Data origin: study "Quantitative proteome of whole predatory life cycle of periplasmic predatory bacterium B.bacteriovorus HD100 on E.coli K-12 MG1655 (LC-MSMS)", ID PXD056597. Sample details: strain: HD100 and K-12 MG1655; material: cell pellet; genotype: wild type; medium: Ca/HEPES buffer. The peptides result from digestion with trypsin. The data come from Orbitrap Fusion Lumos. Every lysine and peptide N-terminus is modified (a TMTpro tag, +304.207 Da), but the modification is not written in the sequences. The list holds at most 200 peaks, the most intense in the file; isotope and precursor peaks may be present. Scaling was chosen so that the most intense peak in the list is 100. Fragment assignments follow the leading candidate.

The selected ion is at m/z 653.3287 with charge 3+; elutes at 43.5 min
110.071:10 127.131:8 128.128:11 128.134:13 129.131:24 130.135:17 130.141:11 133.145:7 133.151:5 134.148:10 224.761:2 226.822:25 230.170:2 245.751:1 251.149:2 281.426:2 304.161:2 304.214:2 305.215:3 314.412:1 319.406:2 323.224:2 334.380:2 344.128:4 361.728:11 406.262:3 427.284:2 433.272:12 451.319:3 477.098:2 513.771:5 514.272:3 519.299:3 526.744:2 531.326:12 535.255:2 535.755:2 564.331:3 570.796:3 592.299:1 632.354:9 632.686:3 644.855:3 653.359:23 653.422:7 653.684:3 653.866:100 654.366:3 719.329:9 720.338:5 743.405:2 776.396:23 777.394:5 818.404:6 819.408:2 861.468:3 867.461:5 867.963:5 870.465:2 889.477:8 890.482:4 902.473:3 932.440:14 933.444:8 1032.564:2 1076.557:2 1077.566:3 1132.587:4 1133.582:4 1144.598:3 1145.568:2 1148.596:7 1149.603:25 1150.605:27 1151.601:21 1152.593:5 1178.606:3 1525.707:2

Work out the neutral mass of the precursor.
Take the m/z, subtract 1.00728, multiply what remains by 3, and you get 1956.964 Da.

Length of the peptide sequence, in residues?
14 residues.

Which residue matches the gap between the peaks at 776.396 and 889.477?
The gap equals 113.081 and corresponds to leucine or isoleucine (L/I), which has a residue mass of 113.084.

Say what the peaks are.
304.161 is y2 +ER | 719.329 is y6 | 818.404 is y7 +V | 932.440 is y8 +N | 535.255 is y9²⁺ +H | 1525.707 is y13 | 433.272 is b1 +Q | 776.396 is b4 +PMD | 889.477 is b5 +I | 513.771 is b6²⁺ +H | 570.796 is b7²⁺ +N | 526.744 is y9-NH3²⁺ | 344.128 is internal PMD | 110.071 is imm. H | 305.215 is whole tag | 127.131 is reporter ion | 128.128 is reporter ion | 128.134 is reporter ion | 129.131 is reporter ion | 130.135 is reporter ion | 130.141 is reporter ion | 133.145 is reporter ion | 133.151 is reporter ion | 134.148 is reporter ion | 514.272 is b6²⁺+i | 535.755 is y9²⁺+i | 720.338 is y6+i | 777.394 is b4+i | 819.408 is y7+i | 890.482 is b5+i | 933.444 is y8+i

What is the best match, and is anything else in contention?
QPMDIHNVGTQEER
Confidence: 0.99
Close rivals: n/a

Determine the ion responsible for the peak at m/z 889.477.
m/z 889.477, ion b5, the first 5 residues (QPMDI), charge 1+.

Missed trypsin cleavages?
No site was missed.

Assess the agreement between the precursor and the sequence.
The error is -0.3 ppm, given a calculated m/z of 653.3289.